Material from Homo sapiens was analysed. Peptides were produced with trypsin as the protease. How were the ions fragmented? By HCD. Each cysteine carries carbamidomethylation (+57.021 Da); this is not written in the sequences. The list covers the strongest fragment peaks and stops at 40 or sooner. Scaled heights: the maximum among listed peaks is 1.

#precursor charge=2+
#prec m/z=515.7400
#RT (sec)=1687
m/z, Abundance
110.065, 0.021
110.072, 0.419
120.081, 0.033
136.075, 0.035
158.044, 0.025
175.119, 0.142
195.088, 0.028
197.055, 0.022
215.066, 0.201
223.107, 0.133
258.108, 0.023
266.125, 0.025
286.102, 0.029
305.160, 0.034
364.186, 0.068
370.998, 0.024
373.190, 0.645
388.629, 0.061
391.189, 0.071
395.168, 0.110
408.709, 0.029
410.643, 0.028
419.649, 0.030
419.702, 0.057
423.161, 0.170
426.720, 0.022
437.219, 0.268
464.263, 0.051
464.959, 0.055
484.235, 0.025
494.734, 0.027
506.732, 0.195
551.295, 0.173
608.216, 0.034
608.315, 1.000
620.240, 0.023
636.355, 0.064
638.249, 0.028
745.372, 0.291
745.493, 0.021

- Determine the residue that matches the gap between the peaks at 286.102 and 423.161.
  That is a gap of 137.059, so it matches histidine (H) (residue mass 137.059).

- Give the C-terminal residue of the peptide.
  Arginine, R.

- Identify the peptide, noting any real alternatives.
  (+42.01)-DGAHGSAAFR 99%

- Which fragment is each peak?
  Imm-H = 110.072, Imm-F = 120.081, b1+ = 158.044, y1+ = 175.119, internal HG = 195.088, b2-H2O+ = 197.055, b2+ = 215.066, a3+ = 258.108, internal GAH = 266.125, b3+ = 286.102, y2-NH3+ = 305.160, y7-H2O++ = 364.186, y7++ = 373.190, a4+ = 395.168, y8++ = 408.709, b4+ = 423.161, y9++ = 437.219, y4+ = 464.263, prec-H2O++ = 506.732, y5+ = 551.295, y6+ = 608.315, b7-H2O+ = 620.240, b7+ = 638.249, y7+ = 745.372

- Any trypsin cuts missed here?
  No, none.